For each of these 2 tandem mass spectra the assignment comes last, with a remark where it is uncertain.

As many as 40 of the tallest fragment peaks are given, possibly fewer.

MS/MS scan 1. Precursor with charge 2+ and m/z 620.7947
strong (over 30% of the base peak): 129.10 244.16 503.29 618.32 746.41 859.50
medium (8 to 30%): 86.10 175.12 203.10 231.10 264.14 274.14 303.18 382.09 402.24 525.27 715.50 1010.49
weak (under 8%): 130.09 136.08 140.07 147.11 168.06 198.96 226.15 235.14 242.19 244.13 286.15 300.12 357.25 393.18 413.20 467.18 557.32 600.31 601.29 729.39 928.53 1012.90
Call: TEC[Trioxidation]LKDTVQR, probability 0.90
Molecular formula: C48H85N15O21S; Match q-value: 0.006; From protein: 2,3-bisphosphoglycerate-dependent phosphoglycerate mutase (Smp_096760, G4VJD5); Residues: 151-160
Assigned peaks: 86.10 L/I immonium | 175.12 y1 | 203.10 a2 | 231.10 b2 | 242.19 LK internal | 244.13 KD internal | 286.15 y2-NH3 | 303.18 y2 | 382.09 b3 | 393.18 C[Trioxidation]LK internal | 402.24 y3 | 503.29 y4 | 600.31 y5-H2O | 601.29 y5-NH3 | 618.32 y5 | 729.39 y6-NH3 | 746.41 y6 | 859.50 y7 | 1010.49 y8

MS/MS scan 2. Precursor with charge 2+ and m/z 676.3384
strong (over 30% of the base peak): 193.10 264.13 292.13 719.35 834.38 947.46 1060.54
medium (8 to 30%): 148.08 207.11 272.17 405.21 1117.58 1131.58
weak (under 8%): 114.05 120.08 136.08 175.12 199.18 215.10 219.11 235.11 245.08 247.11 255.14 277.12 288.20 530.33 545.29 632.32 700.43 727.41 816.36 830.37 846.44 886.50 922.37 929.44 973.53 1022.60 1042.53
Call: [Carbamidomethyl]-YALLDSSC[Carbamidomethyl]IPR, probability 0.80; alternatively none of these, probability 0.20
Assigned peaks: 136.08 Y immonium | 175.12 y1 | 193.10 a1 | 255.14 y2-NH3 | 264.13 a2 | 272.17 y2 | 292.13 b2 | 405.21 b3 | 545.29 y4 | 632.32 y5 | 719.35 y6 | 816.36 y7-H2O | 834.38 y7 | 929.44 y8-H2O | 947.46 y8 | 1042.53 y9-H2O | 1060.54 y9 | 1131.58 y10

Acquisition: The analysed material came from Schistosoma mansoni. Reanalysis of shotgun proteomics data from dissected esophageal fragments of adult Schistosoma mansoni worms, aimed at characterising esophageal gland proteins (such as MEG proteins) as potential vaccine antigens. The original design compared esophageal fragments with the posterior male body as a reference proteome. The enzyme used for digestion was trypsin. Instrument | Q Exactive HF.